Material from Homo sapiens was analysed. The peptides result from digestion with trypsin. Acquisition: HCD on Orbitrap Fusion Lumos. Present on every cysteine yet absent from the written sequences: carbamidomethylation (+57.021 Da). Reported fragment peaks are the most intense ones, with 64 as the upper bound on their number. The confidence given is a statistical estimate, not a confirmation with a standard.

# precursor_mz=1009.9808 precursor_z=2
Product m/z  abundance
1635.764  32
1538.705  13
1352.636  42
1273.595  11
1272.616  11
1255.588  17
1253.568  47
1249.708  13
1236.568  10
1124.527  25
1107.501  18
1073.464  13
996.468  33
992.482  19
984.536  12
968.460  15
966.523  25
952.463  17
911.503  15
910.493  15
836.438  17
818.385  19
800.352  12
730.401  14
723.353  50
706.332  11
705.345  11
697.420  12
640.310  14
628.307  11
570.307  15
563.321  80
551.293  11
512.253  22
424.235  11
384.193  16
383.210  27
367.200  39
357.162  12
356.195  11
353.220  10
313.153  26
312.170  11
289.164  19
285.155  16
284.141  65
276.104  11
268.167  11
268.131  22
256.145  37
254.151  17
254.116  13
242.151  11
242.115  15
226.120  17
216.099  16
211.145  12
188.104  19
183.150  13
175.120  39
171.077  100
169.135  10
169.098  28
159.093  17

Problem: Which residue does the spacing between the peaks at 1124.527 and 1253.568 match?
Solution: Spacing 129.041 -> glutamate (E), residue mass 129.043.

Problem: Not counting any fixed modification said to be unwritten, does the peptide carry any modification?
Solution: No.

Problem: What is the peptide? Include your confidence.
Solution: SGAPAPWVEQCICPVGYK - almost certain

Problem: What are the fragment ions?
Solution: 159.093: immonium W, 188.104: a3, 216.099: b3, 226.120: int GAP, 254.151: int PVG, 285.155: a4, 313.153: b4, 356.195: a5, 357.162: int CPV, 367.200: y3, 383.210: int PWV, 384.193: b5, 512.253: int PWVE, 563.321: y5, 640.310: int PWVEQ, 706.332: y6-NH3, 723.353: y6, 818.385: y13++, 836.438: y7, 996.468: y8, 1107.501: y9-NH3, 1124.527: y9, 1253.568: y10, 1352.636: y11, 1538.705: y12, 1635.764: y13